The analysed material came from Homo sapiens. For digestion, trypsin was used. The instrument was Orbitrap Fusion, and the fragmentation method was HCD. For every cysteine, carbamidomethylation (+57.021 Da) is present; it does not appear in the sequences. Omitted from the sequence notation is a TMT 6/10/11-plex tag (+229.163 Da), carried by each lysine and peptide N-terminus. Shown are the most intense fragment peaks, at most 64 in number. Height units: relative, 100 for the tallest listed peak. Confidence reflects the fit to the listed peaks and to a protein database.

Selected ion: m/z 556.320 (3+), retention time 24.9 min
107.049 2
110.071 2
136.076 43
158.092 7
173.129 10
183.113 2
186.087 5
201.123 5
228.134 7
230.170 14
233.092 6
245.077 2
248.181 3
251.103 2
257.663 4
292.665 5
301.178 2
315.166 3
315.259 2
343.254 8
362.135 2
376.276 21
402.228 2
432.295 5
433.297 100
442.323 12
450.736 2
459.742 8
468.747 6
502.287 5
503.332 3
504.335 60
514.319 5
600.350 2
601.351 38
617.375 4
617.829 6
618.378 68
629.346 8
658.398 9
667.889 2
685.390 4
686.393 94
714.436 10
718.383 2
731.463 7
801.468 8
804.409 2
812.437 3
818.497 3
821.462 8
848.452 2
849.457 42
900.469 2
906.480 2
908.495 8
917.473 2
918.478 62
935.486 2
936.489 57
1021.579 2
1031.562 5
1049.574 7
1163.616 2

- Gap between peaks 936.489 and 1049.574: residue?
  The two peaks differ by 113.085; this matches leucine or isoleucine (L/I), residue mass 113.084.

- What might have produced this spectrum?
    LVDEYSLNAGK [confident, 99%]

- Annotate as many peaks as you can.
  imm(Y) 136.076
internal NA-28 158.092
internal SL-28 173.129
internal SL-18 183.113
internal NA 186.087
internal SL 201.123
internal LN 228.134
tag ion 230.170
internal YS-18 233.092
internal DE 245.077
internal YS 251.103
y4-17^2 301.178
internal SLN 315.166
a1 315.259
b1 343.254
y1 376.276
y2 433.297
b2 442.323
y3 504.335
y4-17 601.351
y4 618.378
a4 658.398
b4 686.393
y5-17 714.436
y5 731.463
y6-17 801.468
y6 818.497
a5 821.462
b5 849.457
a6 908.495
b6-18 918.478
b6 936.489
a7 1021.579
b7-18 1031.562
b7 1049.574
b8 1163.616

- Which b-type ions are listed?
  b1, b2, b4, b5, b6, b7 and b8.